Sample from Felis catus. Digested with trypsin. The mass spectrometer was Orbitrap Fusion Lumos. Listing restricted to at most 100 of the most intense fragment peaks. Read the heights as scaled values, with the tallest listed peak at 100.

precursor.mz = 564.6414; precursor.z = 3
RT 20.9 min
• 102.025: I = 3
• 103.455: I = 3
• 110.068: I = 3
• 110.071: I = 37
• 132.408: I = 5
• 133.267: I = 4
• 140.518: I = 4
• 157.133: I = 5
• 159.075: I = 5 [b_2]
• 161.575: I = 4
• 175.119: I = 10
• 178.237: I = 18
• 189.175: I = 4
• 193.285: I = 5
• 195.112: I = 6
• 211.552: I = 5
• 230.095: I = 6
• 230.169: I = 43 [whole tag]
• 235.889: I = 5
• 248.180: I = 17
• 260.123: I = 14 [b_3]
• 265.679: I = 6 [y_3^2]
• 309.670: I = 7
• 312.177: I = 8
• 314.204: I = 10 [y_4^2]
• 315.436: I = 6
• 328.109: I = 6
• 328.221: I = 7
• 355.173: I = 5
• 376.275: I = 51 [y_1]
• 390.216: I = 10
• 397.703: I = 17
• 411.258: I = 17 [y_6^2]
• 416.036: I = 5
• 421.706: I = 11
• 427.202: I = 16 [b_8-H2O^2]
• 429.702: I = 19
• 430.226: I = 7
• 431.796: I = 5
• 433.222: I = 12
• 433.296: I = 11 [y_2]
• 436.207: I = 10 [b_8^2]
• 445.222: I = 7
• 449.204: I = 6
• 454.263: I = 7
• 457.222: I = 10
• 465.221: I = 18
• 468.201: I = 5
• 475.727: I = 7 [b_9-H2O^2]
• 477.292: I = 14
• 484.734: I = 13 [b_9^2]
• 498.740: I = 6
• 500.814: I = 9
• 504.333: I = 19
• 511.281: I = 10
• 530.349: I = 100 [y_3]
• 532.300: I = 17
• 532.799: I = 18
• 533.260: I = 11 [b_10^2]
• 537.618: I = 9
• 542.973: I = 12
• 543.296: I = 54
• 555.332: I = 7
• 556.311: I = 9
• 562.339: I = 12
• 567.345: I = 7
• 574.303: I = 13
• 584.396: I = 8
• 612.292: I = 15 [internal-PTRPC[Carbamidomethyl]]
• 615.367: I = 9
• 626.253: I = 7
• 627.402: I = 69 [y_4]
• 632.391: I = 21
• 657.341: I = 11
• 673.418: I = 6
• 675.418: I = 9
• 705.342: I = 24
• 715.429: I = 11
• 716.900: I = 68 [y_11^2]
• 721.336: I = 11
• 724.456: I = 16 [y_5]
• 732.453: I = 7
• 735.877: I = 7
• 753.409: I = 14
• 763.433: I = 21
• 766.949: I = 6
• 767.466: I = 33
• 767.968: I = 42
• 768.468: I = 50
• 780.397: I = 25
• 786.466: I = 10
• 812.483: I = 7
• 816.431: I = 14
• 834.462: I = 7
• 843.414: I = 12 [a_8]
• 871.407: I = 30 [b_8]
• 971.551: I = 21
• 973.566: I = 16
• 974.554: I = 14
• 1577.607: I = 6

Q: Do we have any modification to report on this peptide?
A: The answer is yes: carbamidomethylation on C8 and a TMT 6/10/11-plex tag on K14.

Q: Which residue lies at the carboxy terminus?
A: Lysine [K].

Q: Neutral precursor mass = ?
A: From (m/z − 1.00728) × 3 we get 1690.902 Da.

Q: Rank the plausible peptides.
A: TGTPTRPC[Carbamidomethyl]PPPPGK[TMT6plex]
Match probability: 0.99

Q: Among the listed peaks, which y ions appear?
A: y1, y2, y3, y4, y5, y6 and y11.

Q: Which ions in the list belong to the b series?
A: b2, b3, b8, b9 and b10.

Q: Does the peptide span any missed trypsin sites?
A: No.